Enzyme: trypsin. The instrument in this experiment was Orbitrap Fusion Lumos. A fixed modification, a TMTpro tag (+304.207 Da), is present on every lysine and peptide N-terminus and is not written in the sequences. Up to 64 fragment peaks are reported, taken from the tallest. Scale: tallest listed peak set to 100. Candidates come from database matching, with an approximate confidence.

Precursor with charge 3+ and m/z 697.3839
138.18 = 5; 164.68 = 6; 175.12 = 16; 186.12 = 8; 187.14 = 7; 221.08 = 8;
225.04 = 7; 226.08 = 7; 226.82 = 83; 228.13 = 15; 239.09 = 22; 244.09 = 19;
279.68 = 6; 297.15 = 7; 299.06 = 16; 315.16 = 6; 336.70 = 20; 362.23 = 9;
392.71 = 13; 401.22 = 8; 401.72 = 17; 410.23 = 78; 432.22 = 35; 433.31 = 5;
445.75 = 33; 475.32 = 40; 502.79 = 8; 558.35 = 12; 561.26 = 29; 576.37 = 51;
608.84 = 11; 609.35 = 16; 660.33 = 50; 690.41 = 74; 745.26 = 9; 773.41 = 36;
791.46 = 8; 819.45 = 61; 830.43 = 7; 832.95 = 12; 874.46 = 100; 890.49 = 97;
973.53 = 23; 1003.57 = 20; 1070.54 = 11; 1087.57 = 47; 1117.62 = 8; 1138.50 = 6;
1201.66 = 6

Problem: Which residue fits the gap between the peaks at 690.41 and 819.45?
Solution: Taking the difference yields 129.04, in agreement with glutamate (E), residue mass 129.04.

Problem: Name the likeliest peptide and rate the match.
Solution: GLTNEALNVTLVEAGER (99%)

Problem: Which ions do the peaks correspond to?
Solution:
y1 175.12
internal-NE-H2O 226.08
internal-LN 228.13
internal-NE 244.09
internal-NVT-H2O 297.15
internal-NVT 315.16
b1 362.23
y4 432.22
b2 475.32
b3-H2O 558.35
y5 561.26
b3 576.37
y6 660.33
b4 690.41
y7 773.41
a5 791.46
b5 819.45
y8 874.46
b6 890.49
y9 973.53
b7 1003.57
y10-NH3 1070.54
y10 1087.57
b8 1117.62

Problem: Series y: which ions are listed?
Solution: y1, y4, y5, y6, y7, y8, y9 and y10.

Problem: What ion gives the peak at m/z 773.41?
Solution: The signal at m/z 773.41 is annotated y7: the last 7 residues (LVEAGER), charge 1+.

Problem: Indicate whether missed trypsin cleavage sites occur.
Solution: None were missed.

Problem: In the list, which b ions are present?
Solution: b1, b2, b3, b4, b5, b6, b7 and b8.